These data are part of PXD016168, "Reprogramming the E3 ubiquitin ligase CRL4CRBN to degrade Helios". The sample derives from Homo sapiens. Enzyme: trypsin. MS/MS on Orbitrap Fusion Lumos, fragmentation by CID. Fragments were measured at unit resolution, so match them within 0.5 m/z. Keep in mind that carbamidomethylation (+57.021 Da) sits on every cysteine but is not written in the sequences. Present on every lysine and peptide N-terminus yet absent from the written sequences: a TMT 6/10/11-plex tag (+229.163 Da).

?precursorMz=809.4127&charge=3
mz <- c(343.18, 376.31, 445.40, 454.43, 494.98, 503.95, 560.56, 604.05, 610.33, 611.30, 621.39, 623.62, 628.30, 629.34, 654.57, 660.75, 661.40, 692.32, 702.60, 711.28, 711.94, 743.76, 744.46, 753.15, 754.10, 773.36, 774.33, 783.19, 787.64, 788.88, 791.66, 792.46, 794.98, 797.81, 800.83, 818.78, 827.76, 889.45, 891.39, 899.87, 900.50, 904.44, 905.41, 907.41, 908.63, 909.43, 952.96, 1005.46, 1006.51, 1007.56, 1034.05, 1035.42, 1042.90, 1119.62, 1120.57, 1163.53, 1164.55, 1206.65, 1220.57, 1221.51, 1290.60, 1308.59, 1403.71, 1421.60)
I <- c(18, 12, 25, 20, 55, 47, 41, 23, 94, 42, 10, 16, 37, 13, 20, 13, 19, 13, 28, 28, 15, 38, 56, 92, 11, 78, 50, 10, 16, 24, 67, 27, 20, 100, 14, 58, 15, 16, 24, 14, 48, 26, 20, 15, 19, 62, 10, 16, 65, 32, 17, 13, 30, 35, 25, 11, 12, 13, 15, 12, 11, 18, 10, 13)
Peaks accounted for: -
Interpretation: not identified
Neutral mass: 2425.216 Da